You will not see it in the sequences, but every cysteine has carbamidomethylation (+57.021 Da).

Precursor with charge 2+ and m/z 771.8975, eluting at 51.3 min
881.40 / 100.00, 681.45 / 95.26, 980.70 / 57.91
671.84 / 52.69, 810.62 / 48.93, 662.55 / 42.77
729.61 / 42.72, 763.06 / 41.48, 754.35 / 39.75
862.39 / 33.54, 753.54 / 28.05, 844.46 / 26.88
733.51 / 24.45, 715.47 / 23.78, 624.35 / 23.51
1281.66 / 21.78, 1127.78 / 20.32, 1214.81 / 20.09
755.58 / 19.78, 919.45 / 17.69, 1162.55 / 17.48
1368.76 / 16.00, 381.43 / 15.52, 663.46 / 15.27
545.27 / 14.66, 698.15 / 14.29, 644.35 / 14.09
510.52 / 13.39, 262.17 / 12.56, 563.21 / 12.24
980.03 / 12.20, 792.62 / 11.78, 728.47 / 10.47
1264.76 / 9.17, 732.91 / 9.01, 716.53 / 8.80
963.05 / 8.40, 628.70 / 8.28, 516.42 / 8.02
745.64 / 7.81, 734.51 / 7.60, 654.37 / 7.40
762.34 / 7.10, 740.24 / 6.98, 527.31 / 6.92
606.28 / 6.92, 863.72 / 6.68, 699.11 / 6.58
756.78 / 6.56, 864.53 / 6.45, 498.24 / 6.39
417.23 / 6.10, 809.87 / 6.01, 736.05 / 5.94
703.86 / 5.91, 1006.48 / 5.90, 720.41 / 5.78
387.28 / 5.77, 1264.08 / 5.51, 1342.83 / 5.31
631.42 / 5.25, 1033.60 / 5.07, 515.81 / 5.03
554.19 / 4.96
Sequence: TVQSFVAEGNELSR[+6.0201], 0.99
Calculated mass: 1541.7781 Da
Error: +1.5 ppm
Species: Saccharomyces cerevisiae
Precursor neutral mass: 1541.780 Da
What each peak is: {"381.43": "y3+", "510.52": "y4+", "545.27": "b5-H2O+", "563.21": "b5+", "624.35": "y5+", "644.35": "b6-H2O+", "662.55": "b6+", "663.46": "b6+ iso1", "671.84": "y12++", "681.45": "y6+", "715.47": "b7-H2O+", "733.51": "b7+", "734.51": "b7+ iso1", "763.06": "prec-H2O++", "810.62": "y7+", "844.46": "b8-H2O+", "862.39": "b8+", "863.72": "y8-H2O+", "881.40": "y8+", "919.45": "b9+", "980.70": "y9+", "1033.60": "b10+", "1127.78": "y10+", "1162.55": "b11+", "1214.81": "y11+", "1342.83": "y12+"}

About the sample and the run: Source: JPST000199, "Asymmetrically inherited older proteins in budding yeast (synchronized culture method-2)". Derived from Saccharomyces cerevisiae. Experimental condition: run type: fraction series; material: daughter cells; time: one synchronized cell cycle from virgin G1 cells; fraction: 4. Digestion was done with trypsin. The measurements were made on LTQ Orbitrap. Fragment m/z values are accurate only to about 0.5.